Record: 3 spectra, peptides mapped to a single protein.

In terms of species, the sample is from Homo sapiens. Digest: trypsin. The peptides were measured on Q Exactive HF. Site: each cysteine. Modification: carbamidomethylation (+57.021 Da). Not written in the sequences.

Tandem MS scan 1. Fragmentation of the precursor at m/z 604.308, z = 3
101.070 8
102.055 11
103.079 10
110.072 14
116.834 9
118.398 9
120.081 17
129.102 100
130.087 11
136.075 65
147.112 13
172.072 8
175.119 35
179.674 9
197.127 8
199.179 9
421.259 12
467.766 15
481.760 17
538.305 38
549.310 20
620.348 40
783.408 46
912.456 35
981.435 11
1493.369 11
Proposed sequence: NGNEKEVKEYAQVFR (secure)
Ion assignments: 101.070 immonium Q; 102.055 immonium E; 120.081 immonium F; 136.075 immonium Y; 172.072 b_2; 175.119 y_1; 421.259 y_3; 549.310 y_4; 620.348 y_5; 783.408 y_6; 912.456 y_7

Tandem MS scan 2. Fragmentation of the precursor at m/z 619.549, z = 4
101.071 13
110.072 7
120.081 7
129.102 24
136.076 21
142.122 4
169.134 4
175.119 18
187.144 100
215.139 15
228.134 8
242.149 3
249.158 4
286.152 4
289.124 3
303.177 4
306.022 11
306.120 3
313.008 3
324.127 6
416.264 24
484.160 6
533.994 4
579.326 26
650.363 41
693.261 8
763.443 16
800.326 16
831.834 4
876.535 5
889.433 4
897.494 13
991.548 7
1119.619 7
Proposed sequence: TIADHCPDSACKQDLLAYLQR (secure)
Ion assignments: 101.071 immonium Q; 110.072 immonium H; 136.076 immonium Y; 175.119 y_1; 187.144 a_2; 215.139 b_2; 242.149 internal-LQ; 286.152 y_2-NH3; 303.177 y_2; 324.127 internal-ADH; 416.264 y_3; 484.160 internal-ADHC; 579.326 y_4; 650.363 y_5; 763.443 y_6; 800.326 b_14(2+); 876.535 y_7; 889.433 y_15(2+); 991.548 y_8; 1119.619 y_9

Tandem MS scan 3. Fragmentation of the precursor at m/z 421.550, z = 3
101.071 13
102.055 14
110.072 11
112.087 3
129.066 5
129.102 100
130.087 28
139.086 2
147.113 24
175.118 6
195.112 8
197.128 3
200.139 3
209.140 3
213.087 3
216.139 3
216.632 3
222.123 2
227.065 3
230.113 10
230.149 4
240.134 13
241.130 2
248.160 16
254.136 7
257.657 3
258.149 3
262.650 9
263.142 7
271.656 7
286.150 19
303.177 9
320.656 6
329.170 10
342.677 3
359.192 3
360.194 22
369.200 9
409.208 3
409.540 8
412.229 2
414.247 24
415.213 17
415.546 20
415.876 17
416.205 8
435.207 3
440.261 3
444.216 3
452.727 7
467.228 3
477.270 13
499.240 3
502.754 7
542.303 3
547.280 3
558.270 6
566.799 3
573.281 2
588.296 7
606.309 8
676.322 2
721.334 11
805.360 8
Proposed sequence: REKQDETQTK (secure)
Ion assignments: 101.071 immonium Q; 102.055 immonium E; 112.087 immonium R-NH3; 129.102 y_1-H2O; 130.087 y_1-NH3; 147.113 y_1; 230.113 internal-TQ; 230.149 y_2-H2O; 248.160 y_2; 262.650 b_4-H2O(2+); 263.142 b_4-NH3(2+); 271.656 b_4(2+); 286.150 b_2; 320.656 b_5-NH3(2+); 329.170 b_5(2+); 359.192 y_3-NH3; 414.247 b_3; 415.546 precursor-H2O(3+); 415.876 precursor-NH3(3+); 435.207 b_7-H2O(2+); 444.216 b_7(2+); 477.270 y_4; 499.240 b_8-H2O(2+); 542.303 b_4; 588.296 y_5-H2O; 606.309 y_5; 721.334 y_6

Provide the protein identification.
Catenin alpha-1 (CTNNA1, P35221).

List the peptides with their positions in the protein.
NGNEKEVKEYAQVFR (410-424), TIADHCPDSACKQDLLAYLQR (762-782), REKQDETQTK (872-881).

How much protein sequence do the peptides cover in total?
Coverage: 46 of 906 residues, 5%.